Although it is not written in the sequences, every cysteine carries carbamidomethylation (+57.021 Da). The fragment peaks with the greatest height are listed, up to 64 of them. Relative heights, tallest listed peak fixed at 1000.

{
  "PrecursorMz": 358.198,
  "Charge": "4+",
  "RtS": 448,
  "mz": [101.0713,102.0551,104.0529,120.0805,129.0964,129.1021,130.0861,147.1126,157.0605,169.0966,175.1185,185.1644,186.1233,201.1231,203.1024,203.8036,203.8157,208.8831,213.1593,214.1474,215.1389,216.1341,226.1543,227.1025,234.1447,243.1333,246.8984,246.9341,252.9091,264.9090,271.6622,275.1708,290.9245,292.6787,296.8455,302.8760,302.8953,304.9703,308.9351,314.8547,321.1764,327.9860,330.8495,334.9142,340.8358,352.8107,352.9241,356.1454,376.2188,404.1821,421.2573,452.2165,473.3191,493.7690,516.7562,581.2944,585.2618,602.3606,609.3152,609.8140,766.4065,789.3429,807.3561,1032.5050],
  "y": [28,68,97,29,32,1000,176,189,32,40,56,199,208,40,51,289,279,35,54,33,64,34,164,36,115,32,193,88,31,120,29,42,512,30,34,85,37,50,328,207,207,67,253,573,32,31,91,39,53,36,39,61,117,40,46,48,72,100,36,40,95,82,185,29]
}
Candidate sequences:
- VLGKPKPEEMSSK: 99%
Molecular formula: C62H108N16O20S | Calculated mass: 1428.7647 Da | Cleavages seen: 7 of 12 | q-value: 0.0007 | Protein's organism: Mus musculus | Measured neutral mass: 1428.763 Da
Fragment annotation: 147.1126: y1, 234.1447: y2, 321.1764: y3, 452.2165: y4, 807.3561: y7, 404.1821: y7++, 1032.5050: y9, 516.7562: y9++, 609.3152: y11++, 213.1593: b2, 129.1021: y1-H2O, 130.0861: y1-NH3, 216.1341: y2-H2O, 789.3429: y7-H2O, 185.1644: a2, 356.1454: int PEE, 581.2944: int PKPEE, 102.0551: E immonium, 104.0529: M immonium, 609.8140: y11++ isotope

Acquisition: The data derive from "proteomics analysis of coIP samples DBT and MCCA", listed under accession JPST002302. The analysed material came from Mus musculus. Heart lysates in RIPA buffer immunoprecipitated with anti-DBT, anti-MCCA or IgG on protein G beads; tryptic peptides analysed label-free by nanoLC C18 on Q Exactive HF, positive ESI, data-dependent acquisition. The sample: treatment: IgG control pull-down. Digestion enzyme: trypsin. Peptides were fragmented with HCD.